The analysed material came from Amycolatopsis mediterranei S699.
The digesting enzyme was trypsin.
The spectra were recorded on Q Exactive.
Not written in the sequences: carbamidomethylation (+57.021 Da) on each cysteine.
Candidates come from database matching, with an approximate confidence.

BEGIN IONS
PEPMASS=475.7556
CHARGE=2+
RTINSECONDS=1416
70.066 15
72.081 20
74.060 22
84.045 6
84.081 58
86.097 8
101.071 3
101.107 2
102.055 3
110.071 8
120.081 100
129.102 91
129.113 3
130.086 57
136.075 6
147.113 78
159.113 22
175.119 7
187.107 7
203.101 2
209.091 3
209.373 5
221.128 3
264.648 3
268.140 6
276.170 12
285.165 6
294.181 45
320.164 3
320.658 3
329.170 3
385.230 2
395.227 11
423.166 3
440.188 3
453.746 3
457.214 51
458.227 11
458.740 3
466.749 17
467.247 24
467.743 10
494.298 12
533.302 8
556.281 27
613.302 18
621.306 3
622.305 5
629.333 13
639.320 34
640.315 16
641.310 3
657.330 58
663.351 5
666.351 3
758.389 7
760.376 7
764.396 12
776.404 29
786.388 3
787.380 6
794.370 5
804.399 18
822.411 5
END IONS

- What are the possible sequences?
  QRGDVTFK, probability 0.99

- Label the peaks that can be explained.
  {"V immonium": 72.08, "T immonium": 74.06, "Q-NH3 immonium": 84.05, "K-NH3 immonium": 84.08, "a1": 101.07, "K immonium": 101.11, "F immonium": 120.08, "y1-H2O": 129.10, "R immonium": 129.11, "y1-NH3": 130.09, "y1": 147.11, "b2-NH3": 268.14, "y2-H2O": 276.17, "b2": 285.17, "y2": 294.18, "b6-H2O++": 320.16, "b6-NH3++": 320.66, "b6++": 329.17, "y3": 395.23, "b4-NH3": 440.19, "b4": 457.21, "prec-H2O++": 466.75, "prec-NH3++": 467.25, "y4": 494.30, "b5": 556.28, "a6": 629.33, "b6-H2O": 639.32, "b6": 657.33, "y6": 666.35, "a7": 776.40, "b7-H2O": 786.39, "b7-NH3": 787.38, "b7": 804.40}

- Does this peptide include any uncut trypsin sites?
  The chain stayed uncut after R2, which makes 1.

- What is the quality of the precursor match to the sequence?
  -1.6 ppm, based on a calculated m/z of 475.7563.